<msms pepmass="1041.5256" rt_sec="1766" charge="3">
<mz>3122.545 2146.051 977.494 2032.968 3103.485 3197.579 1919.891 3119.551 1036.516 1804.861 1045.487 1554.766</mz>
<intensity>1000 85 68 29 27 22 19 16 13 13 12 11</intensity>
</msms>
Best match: PSSPVLHELTFQAM[Oxidation]SYDLLPIENDVYK
Assignment confidence: 40%
Runners-up: PSSPVLH[Oxidation]ELTFQAMSYDLLPIENDVYK (5%); P[Oxidation]SSPVLHELTFQAMSYDLLPIENDVYK (5%); PSSP[Oxidation]VLHELTFQAMSYDLLPIENDVYK (5%)
Precursor neutral mass: 3121.555 Da
Peak assignments under the best match: [(977.494, "y8"), (1554.766, "b14"), (1804.861, "b16"), (1919.891, "b17"), (2032.968, "b18"), (2146.051, "b19"), (3122.545, "p")]

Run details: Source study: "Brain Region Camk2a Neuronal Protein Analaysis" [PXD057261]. Sample origin: Mus musculus. Recorded for this sample: extract: BONCAT-labelled protein enrichment (DBCO beads). Proteins were digested with trypsin. Instrument | timsTOF Pro.